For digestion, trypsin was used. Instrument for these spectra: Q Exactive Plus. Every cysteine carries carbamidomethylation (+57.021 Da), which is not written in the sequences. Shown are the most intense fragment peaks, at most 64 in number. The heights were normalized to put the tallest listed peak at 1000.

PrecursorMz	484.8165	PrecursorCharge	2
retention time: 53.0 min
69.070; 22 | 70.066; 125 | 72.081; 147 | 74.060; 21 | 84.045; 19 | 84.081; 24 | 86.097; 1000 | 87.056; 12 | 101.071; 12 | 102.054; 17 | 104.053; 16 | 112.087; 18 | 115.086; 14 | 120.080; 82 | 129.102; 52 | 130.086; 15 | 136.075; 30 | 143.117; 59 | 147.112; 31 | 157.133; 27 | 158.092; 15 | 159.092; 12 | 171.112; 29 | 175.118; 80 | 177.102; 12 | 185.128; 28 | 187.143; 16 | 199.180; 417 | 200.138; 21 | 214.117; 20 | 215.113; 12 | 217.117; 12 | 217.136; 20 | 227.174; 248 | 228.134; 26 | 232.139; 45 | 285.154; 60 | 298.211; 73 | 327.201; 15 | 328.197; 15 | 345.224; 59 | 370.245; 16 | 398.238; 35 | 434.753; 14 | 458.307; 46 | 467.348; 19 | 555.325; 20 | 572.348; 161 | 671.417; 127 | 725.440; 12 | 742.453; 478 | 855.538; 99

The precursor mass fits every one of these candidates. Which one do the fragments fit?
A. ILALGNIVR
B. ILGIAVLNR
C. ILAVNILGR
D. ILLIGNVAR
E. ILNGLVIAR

C, ILAVNILGR.

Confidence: very high
Peak labels: imm(V) at 72.081, imm(L/I) at 86.097, imm(N) at 87.056, imm(R-NH3) at 112.087, int(AV-CO) at 143.117, int(LA-CO) at 157.133, y1-NH3 at 158.092, int(AV) at 171.112, y1 at 175.118, int(LA) at 185.128, a2 at 199.180, int(NI-CO) at 200.138, int(VN) at 214.117, y2-NH3 at 215.113, b2 at 227.174, int(NI) at 228.134, y2 at 232.139, int(AVN) at 285.154, b3 at 298.211, int(VNI) at 327.201, y3-NH3 at 328.197, y3 at 345.224, int(LAVN) at 398.238, y4 at 458.307, y5-NH3 at 555.325, y5 at 572.348, y6 at 671.417, y7 at 742.453, y8 at 855.538